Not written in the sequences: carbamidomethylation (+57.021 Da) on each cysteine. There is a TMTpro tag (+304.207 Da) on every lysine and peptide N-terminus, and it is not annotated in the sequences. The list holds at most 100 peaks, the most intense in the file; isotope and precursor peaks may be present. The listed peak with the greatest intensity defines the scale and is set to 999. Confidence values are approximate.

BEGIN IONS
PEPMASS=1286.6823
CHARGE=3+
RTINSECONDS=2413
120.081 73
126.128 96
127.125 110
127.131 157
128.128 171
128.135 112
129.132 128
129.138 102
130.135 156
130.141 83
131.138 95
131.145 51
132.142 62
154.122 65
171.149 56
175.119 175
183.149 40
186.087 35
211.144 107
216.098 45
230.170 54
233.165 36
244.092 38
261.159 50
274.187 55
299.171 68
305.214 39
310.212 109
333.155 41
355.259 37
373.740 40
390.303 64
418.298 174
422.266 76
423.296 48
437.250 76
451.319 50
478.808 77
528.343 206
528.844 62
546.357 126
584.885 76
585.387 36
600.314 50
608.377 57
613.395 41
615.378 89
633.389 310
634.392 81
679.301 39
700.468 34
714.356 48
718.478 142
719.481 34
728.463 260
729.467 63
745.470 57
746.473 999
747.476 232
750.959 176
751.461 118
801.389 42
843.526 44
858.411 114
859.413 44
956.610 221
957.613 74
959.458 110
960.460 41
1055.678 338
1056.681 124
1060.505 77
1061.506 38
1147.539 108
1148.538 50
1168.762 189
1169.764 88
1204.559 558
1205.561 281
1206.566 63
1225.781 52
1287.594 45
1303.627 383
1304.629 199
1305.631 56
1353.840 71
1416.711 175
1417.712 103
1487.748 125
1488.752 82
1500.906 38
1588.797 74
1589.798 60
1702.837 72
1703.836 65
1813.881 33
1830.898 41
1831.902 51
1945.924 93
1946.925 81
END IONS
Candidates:
  IQSIPLVIGQFLEAVDQNTAIVGSTTGSNYYVR [0.90]
Modified residues: only the fixed ones
Error: -7.4 ppm
Matched intensity: 90%
Cleavages seen: 29 of 32
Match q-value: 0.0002
Precursor neutral mass: 3857.025 Da
Fragment assignments: 120.081 is immonium F, 126.128 is tag reporter, 127.125 is tag reporter, 127.131 is tag reporter, 128.128 is tag reporter, 128.135 is tag reporter, 129.132 is tag reporter, 129.138 is tag reporter, 130.135 is tag reporter, 130.141 is tag reporter, 131.138 is tag reporter, 131.145 is tag reporter, 132.142 is tag reporter, 175.119 is y(1), 183.149 is int(IP-28), 186.087 is int(GQ), 211.144 is int(IP), 216.098 is int(QS), 233.165 is int(FL-28), 244.092 is int(DQ), 261.159 is int(FL), 274.187 is y(2), 299.171 is int(IGQ), 305.214 is cleaved tag, 310.212 is int(PLV), 333.155 is int(GQF), 390.303 is a(1), 418.298 is b(1), 423.296 is int(IPLV), 437.250 is y(3), 528.343 is b(2)-18, 546.357 is b(2), 600.314 is y(4), 608.377 is int(PLVIGQ), 615.378 is b(3)-18, 633.389 is b(3), 634.392 is b(3) M+1, 714.356 is y(5), 718.478 is a(4), 719.481 is a(4) M+1, 728.463 is b(4)-18, 729.467 is b(4)-18 M+1, 746.473 is b(4), 747.476 is b(4) M+1, 801.389 is y(6), 843.526 is b(5), 858.411 is y(7), 859.413 is y(7) M+1, 956.610 is b(6), 957.613 is b(6) M+1, 959.458 is y(8), 960.460 is y(8) M+1, 1055.678 is b(7), 1056.681 is b(7) M+1, 1060.505 is y(9), 1061.506 is y(9) M+1, 1147.539 is y(10), 1148.538 is y(10) M+1, 1168.762 is b(8), 1169.764 is b(8) M+1, 1204.559 is y(11), 1205.561 is y(11) M+1, 1206.566 is y(11) M+2, 1225.781 is b(9), 1303.627 is y(12), 1304.629 is y(12) M+1, 1305.631 is y(12) M+2, 1353.840 is b(10), 1416.711 is y(13), 1417.712 is y(13) M+1, 1487.748 is y(14), 1488.752 is y(14) M+1, 1500.906 is b(11), 1588.797 is y(15), 1589.798 is y(15) M+1, 1702.837 is y(16), 1703.836 is y(16) M+1, 1813.881 is y(17)-17, 1830.898 is y(17), 1831.902 is y(17) M+1, 1945.924 is y(18), 1946.925 is y(18) M+1

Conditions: organism=Mus musculus. The sample: strain: C57BL/6J; material: embryonic heart ventricle; time: embryonic day 15.5; multiplexed genotypes: wild type and homozygous Actn2 p.Met228Thr (6 each). For digestion, trypsin was used. MS/MS acquired on Q Exactive HF.